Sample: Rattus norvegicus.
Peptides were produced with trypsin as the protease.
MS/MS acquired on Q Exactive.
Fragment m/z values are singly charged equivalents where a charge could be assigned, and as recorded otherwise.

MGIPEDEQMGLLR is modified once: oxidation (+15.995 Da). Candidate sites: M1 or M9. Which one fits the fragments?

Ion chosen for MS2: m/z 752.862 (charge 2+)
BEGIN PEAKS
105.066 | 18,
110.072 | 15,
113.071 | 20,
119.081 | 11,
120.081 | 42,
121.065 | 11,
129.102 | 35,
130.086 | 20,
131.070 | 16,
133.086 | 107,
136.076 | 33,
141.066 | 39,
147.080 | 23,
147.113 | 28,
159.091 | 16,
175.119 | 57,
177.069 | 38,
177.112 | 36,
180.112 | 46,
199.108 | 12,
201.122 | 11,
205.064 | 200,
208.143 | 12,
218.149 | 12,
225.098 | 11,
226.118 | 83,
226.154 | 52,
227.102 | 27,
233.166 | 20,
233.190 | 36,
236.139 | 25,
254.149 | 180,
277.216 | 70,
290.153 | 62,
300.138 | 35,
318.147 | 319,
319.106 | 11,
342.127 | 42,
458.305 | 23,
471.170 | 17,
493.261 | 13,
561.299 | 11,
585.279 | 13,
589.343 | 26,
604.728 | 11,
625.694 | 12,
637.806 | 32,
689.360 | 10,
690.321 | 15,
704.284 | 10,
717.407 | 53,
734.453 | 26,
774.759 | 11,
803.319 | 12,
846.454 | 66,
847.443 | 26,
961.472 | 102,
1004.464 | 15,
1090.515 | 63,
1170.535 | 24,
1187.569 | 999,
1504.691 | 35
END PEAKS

The assignment to M1 agrees with b2+ at 205.064, b3+ at 318.147 and y10+ at 1187.569, while the assignment to M9 does not. The answer is M1, corresponding to M[Oxidation]GIPEDEQMGLLR.

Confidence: 99%
Assigned peaks:
* 141.066 = b2-CH4SO+
* 175.119 = y1+
* 177.069 = a2+
* 199.108 = int(PE-CO)
* 205.064 = b2+
* 227.102 = int(PE)
* 254.149 = b3-CH4SO+
* 290.153 = a3+
* 300.138 = b3-H2O+
* 318.147 = b3+
* 342.127 = int(PED)
* 458.305 = y4+
* 471.170 = int(PEDE)
* 585.279 = y10-H2O++
* 589.343 = y5+
* 717.407 = y6+
* 846.454 = y7+
* 961.472 = y8+
* 1090.515 = y9+
* 1170.535 = y10-NH3+
* 1187.569 = y10+